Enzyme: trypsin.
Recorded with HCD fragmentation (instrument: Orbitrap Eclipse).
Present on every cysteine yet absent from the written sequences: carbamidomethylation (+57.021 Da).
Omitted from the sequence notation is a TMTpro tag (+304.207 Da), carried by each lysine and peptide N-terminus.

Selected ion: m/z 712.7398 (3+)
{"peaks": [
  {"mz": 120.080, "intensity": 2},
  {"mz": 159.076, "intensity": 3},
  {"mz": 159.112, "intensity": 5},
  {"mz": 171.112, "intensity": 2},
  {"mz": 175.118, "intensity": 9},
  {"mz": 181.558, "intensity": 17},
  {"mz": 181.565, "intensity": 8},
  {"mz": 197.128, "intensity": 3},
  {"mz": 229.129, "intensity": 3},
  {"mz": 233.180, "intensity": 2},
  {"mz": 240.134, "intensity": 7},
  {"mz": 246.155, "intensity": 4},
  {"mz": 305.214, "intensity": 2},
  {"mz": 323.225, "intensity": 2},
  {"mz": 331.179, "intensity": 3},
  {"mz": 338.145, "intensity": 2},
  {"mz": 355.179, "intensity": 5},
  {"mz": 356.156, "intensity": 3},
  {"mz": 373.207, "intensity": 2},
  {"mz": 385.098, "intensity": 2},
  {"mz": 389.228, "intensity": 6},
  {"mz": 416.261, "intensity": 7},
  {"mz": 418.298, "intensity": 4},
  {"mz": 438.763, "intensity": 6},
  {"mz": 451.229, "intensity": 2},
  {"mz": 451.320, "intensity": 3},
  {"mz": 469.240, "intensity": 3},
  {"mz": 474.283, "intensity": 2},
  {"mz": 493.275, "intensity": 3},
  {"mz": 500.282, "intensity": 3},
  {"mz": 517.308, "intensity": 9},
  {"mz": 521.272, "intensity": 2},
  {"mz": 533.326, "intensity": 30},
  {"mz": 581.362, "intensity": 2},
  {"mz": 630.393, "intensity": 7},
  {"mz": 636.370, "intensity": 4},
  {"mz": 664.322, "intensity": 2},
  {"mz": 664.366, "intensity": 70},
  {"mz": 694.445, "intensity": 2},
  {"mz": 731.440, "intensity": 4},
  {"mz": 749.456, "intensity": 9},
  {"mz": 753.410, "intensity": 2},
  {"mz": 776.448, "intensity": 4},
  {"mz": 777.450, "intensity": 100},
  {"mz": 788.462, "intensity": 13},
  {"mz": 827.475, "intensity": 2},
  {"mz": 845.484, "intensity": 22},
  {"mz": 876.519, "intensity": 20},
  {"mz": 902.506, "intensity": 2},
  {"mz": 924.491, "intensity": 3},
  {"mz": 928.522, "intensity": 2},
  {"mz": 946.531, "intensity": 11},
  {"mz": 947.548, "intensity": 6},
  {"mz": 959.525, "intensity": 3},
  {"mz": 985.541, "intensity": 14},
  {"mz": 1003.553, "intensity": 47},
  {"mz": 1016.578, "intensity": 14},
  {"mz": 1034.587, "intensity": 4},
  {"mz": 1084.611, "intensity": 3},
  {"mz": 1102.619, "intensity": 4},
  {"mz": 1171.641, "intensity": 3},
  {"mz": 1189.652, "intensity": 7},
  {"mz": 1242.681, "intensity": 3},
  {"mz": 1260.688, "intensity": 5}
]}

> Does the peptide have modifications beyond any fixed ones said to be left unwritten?
Nope.

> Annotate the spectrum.
175.118	y1 +R
246.155	y2 +A
416.261	y4 +GI
517.308	y5 +T
630.393	y6 +I
731.440	y7 +T
788.462	y8 +G
845.484	y9 +G
946.531	y10 +T
1003.553	y11 +G
1102.619	y12 +V
1189.652	y13 +S
1260.688	y14 +A
418.298	b1 +L
533.326	b2 +D
664.366	b3 +M
777.450	b4 +L
876.519	b5 +V
947.548	b6 +A
1034.587	b7 +S
229.129	y2-17
500.282	y5-17
827.475	y9-18
928.522	y10-18
985.541	y11-18
493.275	y11-18^2
1084.611	y12-18
1171.641	y13-18
1242.681	y14-18
1016.578	b7-18
636.370	a3
749.456	a4
159.076	internal-AS
171.112	internal-VA
373.207	internal-GTIT
305.214	cleaved tag

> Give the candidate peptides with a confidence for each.
1) LDMLVASVGTGGTITGIAR - 0.99

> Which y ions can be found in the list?
y1, y2, y4, y5, y6, y7, y8, y9, y10, y11, y12, y13 and y14.

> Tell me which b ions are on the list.
b1, b2, b3, b4, b5, b6 and b7.

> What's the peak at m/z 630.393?
The signal at m/z 630.393 corresponds to y6, namely the last 6 residues (ITGIAR), charge 1+.